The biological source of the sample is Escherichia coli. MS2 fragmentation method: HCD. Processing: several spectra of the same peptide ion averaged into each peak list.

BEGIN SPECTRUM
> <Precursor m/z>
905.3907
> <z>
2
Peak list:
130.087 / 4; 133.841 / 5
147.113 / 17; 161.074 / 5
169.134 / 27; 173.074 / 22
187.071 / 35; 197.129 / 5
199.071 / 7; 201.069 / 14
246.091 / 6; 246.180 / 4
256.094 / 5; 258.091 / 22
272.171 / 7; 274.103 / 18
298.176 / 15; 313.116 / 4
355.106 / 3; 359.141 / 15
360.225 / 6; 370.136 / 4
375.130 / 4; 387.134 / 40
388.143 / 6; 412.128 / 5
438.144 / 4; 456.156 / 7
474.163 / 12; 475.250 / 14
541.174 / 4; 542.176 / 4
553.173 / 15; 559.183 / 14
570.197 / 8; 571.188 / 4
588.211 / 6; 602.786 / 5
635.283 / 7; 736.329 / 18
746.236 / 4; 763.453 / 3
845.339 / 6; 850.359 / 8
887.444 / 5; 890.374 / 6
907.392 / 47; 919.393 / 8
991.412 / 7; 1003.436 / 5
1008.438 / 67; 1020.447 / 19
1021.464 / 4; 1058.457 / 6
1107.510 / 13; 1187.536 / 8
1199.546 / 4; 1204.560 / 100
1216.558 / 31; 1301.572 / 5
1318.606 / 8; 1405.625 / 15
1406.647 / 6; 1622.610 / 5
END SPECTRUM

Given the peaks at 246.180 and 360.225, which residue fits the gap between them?
It works out to 114.045, which fits asparagine (N) (residue mass 114.043).

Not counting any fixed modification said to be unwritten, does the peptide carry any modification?
Yes: oxidation on M2, methylation on E4 and carbamidomethylation on C13.

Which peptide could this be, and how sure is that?
GM(ox)GE(me)SNPVTGNTC(cam)DNVK, probability 0.99

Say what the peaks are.
- 130.087: y1-NH3
- 147.113: y1
- 169.134: int. PV-CO
- 197.129: int. PV
- 246.180: y2
- 298.176: int. PVT
- 360.225: y3
- 387.134: b4-H2O
- 388.143: b4-H2O isotope
- 474.163: b5-H2O
- 475.250: y4
- 588.211: b6-H2O
- 602.786: y11(2+)
- 635.283: y5
- 736.329: y6
- 890.374: y8-NH3
- 907.392: y8
- 991.412: y9-NH3
- 1008.438: y9
- 1107.510: y10
- 1187.536: y11-NH3
- 1204.560: y11
- 1301.572: y12-NH3
- 1318.606: y12
- 1405.625: y13
- 1406.647: y13 isotope

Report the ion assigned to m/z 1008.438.
The peak at m/z 1008.438 is assigned to y9, which represents the last 9 residues (TGNTCDNVK), charge 1+.

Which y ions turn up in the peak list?
y1, y2, y3, y4, y5, y6, y8, y9, y10, y11, y12 and y13.

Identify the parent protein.
Outer membrane protein A (ompA, P0A910), residues 299 to 315.

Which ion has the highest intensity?
The signal at m/z 1204.560 is annotated y11: the last 11 residues (PVTGNTCDNVK), charge 1+.